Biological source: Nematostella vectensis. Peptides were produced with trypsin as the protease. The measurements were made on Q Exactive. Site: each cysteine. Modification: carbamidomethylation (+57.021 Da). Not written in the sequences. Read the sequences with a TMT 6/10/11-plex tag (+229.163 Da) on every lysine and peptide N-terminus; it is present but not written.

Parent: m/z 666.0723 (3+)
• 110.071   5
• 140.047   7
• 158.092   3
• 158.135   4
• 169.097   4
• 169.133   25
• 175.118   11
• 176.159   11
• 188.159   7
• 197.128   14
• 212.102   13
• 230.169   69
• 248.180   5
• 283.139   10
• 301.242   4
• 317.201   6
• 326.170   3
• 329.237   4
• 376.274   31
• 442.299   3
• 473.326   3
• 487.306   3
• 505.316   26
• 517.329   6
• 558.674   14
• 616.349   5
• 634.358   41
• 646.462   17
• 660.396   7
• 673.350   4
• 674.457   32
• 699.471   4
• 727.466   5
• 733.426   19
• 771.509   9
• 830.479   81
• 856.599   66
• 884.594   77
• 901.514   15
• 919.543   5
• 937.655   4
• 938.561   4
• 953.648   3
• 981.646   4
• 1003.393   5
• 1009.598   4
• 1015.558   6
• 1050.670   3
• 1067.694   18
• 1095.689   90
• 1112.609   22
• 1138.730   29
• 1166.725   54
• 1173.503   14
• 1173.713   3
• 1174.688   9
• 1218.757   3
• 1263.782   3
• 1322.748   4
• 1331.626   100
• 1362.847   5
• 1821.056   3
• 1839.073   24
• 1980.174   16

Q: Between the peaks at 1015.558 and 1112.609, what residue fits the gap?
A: The peaks are 97.051 apart, matching proline (P) with residue mass 97.053.

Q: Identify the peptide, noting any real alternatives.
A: SKPLPNAPVEEK
Estimated probability: 99%

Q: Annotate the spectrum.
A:
m/z 1095.689: b6
m/z 830.479: y5
m/z 884.594: b4
m/z 230.169: whole tag
m/z 856.599: a4
m/z 1166.725: b7
m/z 634.358: y3
m/z 674.457: b2
m/z 376.274: y1
m/z 1138.730: a7
m/z 505.316: y2
m/z 169.133: int(PV-CO)
m/z 1112.609: y8
m/z 733.426: y4
m/z 1067.694: a6
m/z 646.462: a2
m/z 901.514: y6
m/z 197.128: int(PV)
m/z 212.102: int(PN)
m/z 283.139: int(PNA)
m/z 771.509: b3
m/z 660.396: precursor-NH3^3
m/z 317.201: b1
m/z 1015.558: y7
m/z 616.349: y3-H2O
m/z 1362.847: b9
m/z 981.646: b5
m/z 169.097: int(AP)
m/z 1322.748: y10
m/z 326.170: int(PVE)
m/z 487.306: y2-H2O
m/z 953.648: a5
m/z 1263.782: b8